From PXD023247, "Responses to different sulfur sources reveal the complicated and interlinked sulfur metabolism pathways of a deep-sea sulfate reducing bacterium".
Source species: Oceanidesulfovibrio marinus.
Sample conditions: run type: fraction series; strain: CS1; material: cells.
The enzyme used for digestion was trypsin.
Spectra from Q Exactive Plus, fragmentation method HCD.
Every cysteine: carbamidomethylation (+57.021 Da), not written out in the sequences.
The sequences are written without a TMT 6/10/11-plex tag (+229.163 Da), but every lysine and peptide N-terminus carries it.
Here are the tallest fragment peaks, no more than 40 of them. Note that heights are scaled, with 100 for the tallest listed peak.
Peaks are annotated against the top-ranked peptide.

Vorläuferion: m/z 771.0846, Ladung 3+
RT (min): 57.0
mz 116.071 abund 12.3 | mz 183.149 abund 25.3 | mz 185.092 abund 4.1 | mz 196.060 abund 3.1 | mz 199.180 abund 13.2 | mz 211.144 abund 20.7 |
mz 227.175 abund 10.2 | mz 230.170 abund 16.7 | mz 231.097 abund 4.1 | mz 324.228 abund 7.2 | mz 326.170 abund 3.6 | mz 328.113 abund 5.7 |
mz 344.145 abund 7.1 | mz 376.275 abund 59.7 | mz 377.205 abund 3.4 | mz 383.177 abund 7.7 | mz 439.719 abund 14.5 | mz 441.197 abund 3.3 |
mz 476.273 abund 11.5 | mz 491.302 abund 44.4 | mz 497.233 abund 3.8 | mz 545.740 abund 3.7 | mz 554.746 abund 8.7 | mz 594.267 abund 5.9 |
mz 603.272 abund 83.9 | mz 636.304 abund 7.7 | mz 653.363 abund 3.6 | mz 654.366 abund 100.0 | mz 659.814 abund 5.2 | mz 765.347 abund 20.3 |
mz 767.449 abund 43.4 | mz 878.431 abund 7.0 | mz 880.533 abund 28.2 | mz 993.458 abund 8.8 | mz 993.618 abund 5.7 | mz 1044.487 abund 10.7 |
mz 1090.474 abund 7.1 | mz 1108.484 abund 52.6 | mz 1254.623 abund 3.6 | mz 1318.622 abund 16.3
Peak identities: [(376.28, "y(1)"), (491.30, "y(2)"), (654.37, "y(3)"), (767.45, "y(4)"), (880.53, "y(5)"), (993.62, "y(6)"), (377.21, "b(1)"), (476.27, "b(2)"), (636.30, "b(3)"), (765.35, "b(4)"), (878.43, "b(5)"), (993.46, "b(6)"), (1108.48, "b(7)"), (1318.62, "b(9)"), (1044.49, "b(7)-CH4SO"), (1090.47, "b(7)-H2O"), (1254.62, "b(9)-CH4SO"), (183.15, "int PL-CO"), (199.18, "int LI-CO"), (211.14, "int PL"), (227.18, "int LI"), (324.23, "int PLI"), (326.17, "int DPL"), (328.11, "int DDP"), (344.15, "int LDD"), (441.20, "int LDDP"), (230.17, "whole tag")]
Top candidate: M[Oxidation]VCELDDPLILIYDK
Probability correct: 0.99
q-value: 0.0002
Source protein: Chaperonin GroEL (groL, A0A6P1ZMB9)
Organism: Oceanidesulfovibrio marinus
Neutral mass: 2310.232 Da
Residues whose order the peaks leave open: P8-L9